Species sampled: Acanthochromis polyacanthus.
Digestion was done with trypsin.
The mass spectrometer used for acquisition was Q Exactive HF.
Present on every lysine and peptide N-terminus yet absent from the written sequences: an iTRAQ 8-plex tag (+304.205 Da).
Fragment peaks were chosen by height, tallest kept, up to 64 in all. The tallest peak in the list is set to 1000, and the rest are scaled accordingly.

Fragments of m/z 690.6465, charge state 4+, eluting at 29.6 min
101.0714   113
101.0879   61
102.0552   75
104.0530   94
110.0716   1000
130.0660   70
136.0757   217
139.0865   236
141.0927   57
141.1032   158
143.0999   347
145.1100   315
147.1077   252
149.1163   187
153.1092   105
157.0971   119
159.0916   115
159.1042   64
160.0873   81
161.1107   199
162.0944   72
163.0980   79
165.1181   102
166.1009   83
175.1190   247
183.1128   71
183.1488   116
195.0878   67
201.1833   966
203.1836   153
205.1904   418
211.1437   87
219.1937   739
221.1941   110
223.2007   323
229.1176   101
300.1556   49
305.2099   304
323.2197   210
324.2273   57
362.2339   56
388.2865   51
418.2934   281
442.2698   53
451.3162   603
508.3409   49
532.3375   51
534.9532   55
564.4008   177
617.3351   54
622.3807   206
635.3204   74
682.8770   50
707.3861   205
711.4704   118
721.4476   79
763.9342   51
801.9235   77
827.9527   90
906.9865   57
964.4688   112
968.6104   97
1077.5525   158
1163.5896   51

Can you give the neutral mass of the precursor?
2758.557 Da, the result of (m/z minus 1.00728) times 4.

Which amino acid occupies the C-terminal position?
K, that is, lysine.

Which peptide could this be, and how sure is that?
LKGEMMDLQHGSLFLK [secure]

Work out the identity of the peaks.
101.0714,immonium Q
102.0552,immonium E
104.0530,immonium M
110.0716,immonium H
305.2099,tag ion
418.2934,b1
451.3162,y1
564.4008,y2
707.3861,b7²⁺
711.4704,y3
763.9342,b8²⁺
827.9527,b9²⁺
968.6104,y6

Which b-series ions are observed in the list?
b1, b7, b8 and b9.